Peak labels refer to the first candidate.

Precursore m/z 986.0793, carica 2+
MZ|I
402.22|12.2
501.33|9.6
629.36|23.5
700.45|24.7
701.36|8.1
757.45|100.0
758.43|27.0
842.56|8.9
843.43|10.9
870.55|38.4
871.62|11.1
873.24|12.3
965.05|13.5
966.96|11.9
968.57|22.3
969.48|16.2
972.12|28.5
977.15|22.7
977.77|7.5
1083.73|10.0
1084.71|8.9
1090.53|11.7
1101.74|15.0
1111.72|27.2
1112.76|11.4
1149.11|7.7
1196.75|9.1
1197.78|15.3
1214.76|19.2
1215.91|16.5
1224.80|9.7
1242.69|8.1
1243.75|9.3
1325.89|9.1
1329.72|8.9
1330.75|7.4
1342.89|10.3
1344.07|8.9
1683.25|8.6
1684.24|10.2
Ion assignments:
mz,ion
402.22,y4
501.33,y5
700.45,y7
757.45,y8
870.55,y9
1111.72,y11
1224.80,y12
1325.89,y13
873.24,y17(2+)
1101.74,b10
1214.76,b11
1342.89,b13
842.56,b8-H2O
843.43,b8-NH3
1083.73,b10-H2O
1196.75,b11-H2O
1197.78,b11-NH3
1243.75,a12
629.36,y6 or b6-NH3
977.15,prec-H2O(2+)
977.77,prec-NH3(2+)
701.36,y7 M+1
758.43,y8 M+1
871.62,y9 M+1
1112.76,y11 M+1
1215.91,b11 M+1
1344.07,b13 M+1
Rank 1: LIFSANTLQLLGAQVLGGR [0.99]
Theoretical neutral mass: 1970.1313 Da; Explained intensity: 75%; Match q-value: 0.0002; Precursor neutral mass: 1970.144 Da

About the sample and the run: Biological source: Acidithiobacillus caldus. Reference proteome of the acidophilic sulfur-oxidising bacterium Acidithiobacillus caldus grown axenically in continuous culture, part of a biomining project studying planktonic and biofilm cells of single and mixed acidophile cultures on chalcopyrite. Sample details: strain: DSM 8584; genome: GCF_000175575.2; setting: axenic continuous culture, 38 °C; medium: Mackintosh basal salt medium with 5 mM potassium tetrathionate, pH 2.0. Protease for the digest: trypsin. Mass spectrometer LTQ Orbitrap Elite, fragmentation CID. Fragment masses are of low resolution, good to about 0.5 m/z.